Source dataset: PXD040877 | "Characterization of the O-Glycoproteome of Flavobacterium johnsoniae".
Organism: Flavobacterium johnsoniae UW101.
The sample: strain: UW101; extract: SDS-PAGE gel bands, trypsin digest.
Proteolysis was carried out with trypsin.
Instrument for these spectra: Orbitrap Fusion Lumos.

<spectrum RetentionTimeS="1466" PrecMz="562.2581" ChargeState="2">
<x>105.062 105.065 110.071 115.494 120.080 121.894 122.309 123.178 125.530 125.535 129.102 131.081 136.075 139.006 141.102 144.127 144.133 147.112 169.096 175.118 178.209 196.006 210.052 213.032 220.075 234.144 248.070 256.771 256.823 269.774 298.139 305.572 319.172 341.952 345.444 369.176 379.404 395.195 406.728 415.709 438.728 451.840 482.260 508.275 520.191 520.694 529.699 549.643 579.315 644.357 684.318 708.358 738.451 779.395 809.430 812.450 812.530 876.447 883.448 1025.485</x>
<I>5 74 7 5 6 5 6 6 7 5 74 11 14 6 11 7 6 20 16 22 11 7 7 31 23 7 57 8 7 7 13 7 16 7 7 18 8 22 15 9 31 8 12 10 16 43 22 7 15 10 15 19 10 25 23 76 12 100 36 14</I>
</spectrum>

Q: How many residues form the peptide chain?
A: Number of residues: 10.

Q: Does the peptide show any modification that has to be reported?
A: Yes, it is modified: carbamidomethylation on C2 and oxidation on M9.

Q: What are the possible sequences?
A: SC(cam)PAEAITM(ox)K (very strong)

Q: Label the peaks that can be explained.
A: 129.10 -> y1-H2O; 147.11 -> y1; 220.08 -> a2; 248.07 -> b2; 298.14 -> internal PAE; 369.18 -> internal PAEA; 395.20 -> y3; 406.73 -> y8-CH4SO^2; 438.73 -> y8^2; 482.26 -> internal PAEAI; 508.28 -> y4; 579.32 -> y5; 644.36 -> y6-CH4SO; 708.36 -> y6; 779.40 -> y7; 812.45 -> y8-CH4SO; 876.45 -> y8

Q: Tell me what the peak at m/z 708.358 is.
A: The annotation at m/z 708.358 is y6, which stands for the last 6 residues (EAITMK), charge 1+.

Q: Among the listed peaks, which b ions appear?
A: b2.

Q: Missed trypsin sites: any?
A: There are none.

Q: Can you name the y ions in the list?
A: y1, y3, y4, y5, y6, y7 and y8.